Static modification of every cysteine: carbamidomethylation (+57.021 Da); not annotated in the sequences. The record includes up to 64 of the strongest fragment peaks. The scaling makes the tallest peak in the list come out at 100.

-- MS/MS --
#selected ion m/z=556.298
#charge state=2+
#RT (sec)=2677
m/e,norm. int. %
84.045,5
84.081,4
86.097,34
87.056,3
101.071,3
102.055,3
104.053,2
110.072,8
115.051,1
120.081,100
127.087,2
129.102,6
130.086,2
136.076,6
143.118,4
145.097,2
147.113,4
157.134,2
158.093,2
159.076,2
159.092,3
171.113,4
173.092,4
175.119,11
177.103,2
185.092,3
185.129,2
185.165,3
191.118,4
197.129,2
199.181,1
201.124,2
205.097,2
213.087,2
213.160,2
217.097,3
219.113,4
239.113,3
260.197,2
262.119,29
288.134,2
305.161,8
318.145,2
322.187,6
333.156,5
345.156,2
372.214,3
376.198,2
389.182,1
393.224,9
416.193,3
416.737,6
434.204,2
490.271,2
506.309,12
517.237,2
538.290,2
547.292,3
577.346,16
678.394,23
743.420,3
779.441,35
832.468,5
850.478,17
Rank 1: GGFATTALAFR (secure)
Chemical formula: C51H78N14O14
Monoisotopic mass: 1110.5822 Da
Cleavages seen: 9 of 10
Protein match: Phosphoenolpyruvate synthase (ppsA, Q0KA33)
Protein's organism: Cupriavidus necator
Observed mass: 1110.581 Da
Matched peaks: 86.097 = immonium L/I | 87.056 = a2 | 115.051 = b2 | 120.081 = immonium F | 145.097 = int(AT-CO) | 157.134 = int(AL-CO) | 158.093 = y1-NH3 | 173.092 = int(AT) | 175.119 = y1 | 177.103 = int(GF-CO) | 185.129 = int(AL) | 191.118 = int(FA-CO) | 205.097 = int(GF) | 219.113 = int(FA) | 262.119 = b3 | 305.161 = y2-NH3 | 322.187 = y2 | 333.156 = b4 | 376.198 = y3-NH3 | 393.224 = y3 | 416.193 = b5-H2O | 416.737 = y8-H2O^2 | 434.204 = b5 | 490.271 = y9-H2O^2 | 506.309 = y4 | 517.237 = b6-H2O | 547.292 = precursor-H2O^2 | 577.346 = y5 | 678.394 = y6 | 779.441 = y7 | 832.468 = y8-H2O | 850.478 = y8

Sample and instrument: Biological source: Cupriavidus necator H16. Experimental condition: strain: H16 (DSM 428); genome: GCA_000009285.2; material: whole cells; setting: chemostat steady state; medium: minimal medium, ammonium limitation (fructose carbon source); dilution rate: 0.20 per hour. Peptides were generated by digestion with trypsin. Data were collected with HCD fragmentation on Q Exactive HF.